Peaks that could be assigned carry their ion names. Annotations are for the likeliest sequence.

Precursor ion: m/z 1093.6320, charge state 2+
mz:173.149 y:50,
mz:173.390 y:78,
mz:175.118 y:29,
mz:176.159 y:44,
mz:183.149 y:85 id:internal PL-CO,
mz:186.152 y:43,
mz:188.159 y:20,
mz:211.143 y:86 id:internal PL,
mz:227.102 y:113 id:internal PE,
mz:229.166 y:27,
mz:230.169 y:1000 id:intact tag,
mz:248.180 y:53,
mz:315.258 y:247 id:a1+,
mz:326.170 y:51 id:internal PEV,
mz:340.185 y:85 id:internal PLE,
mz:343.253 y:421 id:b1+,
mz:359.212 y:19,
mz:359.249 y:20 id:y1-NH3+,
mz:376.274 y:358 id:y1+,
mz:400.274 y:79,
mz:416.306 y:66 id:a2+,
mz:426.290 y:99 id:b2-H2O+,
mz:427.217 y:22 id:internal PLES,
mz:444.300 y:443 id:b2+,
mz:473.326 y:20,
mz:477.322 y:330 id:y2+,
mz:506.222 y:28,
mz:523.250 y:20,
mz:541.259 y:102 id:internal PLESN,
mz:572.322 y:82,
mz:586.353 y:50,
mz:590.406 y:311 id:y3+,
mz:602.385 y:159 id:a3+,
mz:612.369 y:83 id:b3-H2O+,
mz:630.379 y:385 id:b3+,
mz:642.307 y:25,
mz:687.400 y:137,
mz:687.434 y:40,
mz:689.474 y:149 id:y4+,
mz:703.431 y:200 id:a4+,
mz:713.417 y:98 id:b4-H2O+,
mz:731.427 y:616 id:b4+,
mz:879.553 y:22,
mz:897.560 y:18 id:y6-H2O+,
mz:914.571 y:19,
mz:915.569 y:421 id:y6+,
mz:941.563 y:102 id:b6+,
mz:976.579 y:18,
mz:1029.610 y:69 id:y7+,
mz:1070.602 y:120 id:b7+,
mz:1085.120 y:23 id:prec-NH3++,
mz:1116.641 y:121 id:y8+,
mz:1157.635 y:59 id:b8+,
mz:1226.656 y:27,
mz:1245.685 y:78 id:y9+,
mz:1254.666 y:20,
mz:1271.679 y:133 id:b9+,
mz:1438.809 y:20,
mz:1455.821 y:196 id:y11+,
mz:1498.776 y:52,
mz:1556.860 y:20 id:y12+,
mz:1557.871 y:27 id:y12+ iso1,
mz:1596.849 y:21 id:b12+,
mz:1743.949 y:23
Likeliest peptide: (tmt)-LTWTPLESNPEVLTK(tmt) - 0.90
PTMs: a TMT 6/10/11-plex tag on the N-terminus and a TMT 6/10/11-plex tag on K15; Precursor mass error: +4.3 ppm; Intensity explained: 87%; Backbone bonds with an ion: 12 of 14; Protein: Ubiquitin carboxyl-terminal hydrolase (Uch, P35122); Neutral mass: 2185.249 Da; Order not shown by the fragments: P5-L6, P10-E11

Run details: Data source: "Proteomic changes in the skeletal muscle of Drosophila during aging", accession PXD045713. In terms of species, the sample is from Drosophila melanogaster. Recorded for this sample: run type: fraction series; strain: w1118; material: thorax (skeletal muscle), male; mixed conditions: age 1 week and 8 weeks; fraction: 3. Digest: trypsin. The spectra come from Orbitrap Fusion, and fragmentation was by HCD.